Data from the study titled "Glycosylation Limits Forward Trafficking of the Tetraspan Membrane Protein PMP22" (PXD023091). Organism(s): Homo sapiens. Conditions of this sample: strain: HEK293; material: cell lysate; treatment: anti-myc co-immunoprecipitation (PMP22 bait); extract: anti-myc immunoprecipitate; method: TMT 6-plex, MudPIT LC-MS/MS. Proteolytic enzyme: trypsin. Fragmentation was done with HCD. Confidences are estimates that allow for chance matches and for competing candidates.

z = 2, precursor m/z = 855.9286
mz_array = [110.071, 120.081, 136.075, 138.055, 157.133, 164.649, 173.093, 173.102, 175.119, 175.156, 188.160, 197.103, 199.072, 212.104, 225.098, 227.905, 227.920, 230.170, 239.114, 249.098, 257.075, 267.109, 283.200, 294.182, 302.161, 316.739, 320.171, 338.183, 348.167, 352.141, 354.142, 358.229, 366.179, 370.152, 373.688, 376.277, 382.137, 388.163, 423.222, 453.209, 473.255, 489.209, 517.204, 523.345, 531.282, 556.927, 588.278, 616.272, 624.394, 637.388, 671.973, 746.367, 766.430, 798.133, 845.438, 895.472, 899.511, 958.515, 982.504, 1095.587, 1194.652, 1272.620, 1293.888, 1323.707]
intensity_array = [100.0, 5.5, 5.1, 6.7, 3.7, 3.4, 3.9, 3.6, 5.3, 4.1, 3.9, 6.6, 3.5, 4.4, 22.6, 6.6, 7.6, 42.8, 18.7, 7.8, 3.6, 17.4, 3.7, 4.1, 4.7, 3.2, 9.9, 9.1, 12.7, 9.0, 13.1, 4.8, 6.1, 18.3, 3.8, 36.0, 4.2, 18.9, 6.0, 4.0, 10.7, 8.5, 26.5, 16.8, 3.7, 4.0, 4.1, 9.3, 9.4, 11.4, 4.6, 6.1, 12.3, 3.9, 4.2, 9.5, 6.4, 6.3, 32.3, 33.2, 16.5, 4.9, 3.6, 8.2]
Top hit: YSHEVLSEENFK(+229.16)
Chance of being right: 99%
Not ruled out: none close
Elemental formula: C74[13C]4H116N17[15N]O25; Calculated monoisotopic mass: 1709.8464 Da; Mass error: -2.2 ppm; Explained intensity: 73%; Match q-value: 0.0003; Protein match: Zinc finger CCCH-type antiviral protein 1 (ZC3HAV1, Q7Z2W4); Residues: 108-119; Organism: Homo sapiens; Measured neutral mass: 1709.843 Da; Residues the ladder does not order: Y1-H3
Explained peaks: H immonium (110.071), F immonium (120.081), Y immonium (136.075), int SH-CO (197.103), int SH (225.098), intact tag (230.170), int HE-CO (239.114), int HE-H2O (249.098), int HE (267.109), int HEV-H2O (348.167), int SHE (354.142), int HEV (366.179), b3-H2O (370.152), y1 (376.277), b3 (388.163), int SHEV (453.209), a4 (489.209), b4 (517.204), y2 (523.345), a5 (588.278), b5 (616.272), y3 (637.388), y4 (766.430), y5 (895.472), y6 (982.504), y7 (1095.587), y8 (1194.652), y9 (1323.707)